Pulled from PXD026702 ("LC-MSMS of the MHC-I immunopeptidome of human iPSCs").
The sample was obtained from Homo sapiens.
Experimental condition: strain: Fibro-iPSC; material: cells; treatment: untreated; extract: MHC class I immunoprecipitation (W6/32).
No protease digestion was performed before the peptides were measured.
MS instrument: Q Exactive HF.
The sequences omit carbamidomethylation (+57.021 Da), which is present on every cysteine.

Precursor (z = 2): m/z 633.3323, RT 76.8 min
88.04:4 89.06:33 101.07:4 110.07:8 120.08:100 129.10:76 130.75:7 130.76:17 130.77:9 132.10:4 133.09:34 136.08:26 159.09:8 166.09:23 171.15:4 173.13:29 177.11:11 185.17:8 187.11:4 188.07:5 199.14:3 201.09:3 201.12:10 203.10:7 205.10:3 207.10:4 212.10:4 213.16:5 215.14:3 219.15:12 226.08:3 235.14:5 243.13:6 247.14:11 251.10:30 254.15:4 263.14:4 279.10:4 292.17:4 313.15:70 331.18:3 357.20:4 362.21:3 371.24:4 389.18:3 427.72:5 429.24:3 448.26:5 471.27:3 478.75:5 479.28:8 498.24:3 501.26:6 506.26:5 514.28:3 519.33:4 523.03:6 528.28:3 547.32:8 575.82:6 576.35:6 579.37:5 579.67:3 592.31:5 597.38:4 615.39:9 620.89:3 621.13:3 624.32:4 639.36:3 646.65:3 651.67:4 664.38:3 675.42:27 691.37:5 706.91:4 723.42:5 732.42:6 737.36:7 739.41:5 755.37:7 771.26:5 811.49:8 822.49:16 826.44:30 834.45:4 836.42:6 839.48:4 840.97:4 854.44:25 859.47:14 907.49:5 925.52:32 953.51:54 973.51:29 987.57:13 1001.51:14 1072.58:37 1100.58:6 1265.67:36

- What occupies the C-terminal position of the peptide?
  Phenylalanine [F].

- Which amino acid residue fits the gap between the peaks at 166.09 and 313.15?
  The gap is 147.06, which matches phenylalanine (F), residue mass 147.07.

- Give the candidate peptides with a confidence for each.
  DYKGKYVVFF
How sure: firm
Next best: nothing close

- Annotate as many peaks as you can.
  88.04: a1; 120.08: Imm-F; 136.08: Imm-Y; 166.09: y1; 251.10: a2; 279.10: b2; 313.15: y2; 362.21: internal YVV; 389.18: b3-18; 427.72: b7^2; 448.26: internal GKYV; 575.82: y9^2; 592.31: b5; 624.32: p-18^2; 737.36: b6-18; 755.37: b6; 826.44: a7; 836.42: b7-18; 854.44: b7; 859.47: y7; 925.52: a8; 953.51: b8; 987.57: y8; 1072.58: a9; 1100.58: b9

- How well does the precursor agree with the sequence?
  The calculated m/z is 633.3319, so the error is +0.7 ppm.

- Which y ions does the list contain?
  y1, y2, y7, y8 and y9.

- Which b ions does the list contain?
  b2, b5, b6, b7, b8 and b9.

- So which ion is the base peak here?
  For m/z 120.08, the assignment is Imm-F: the immonium ion of phenylalanine.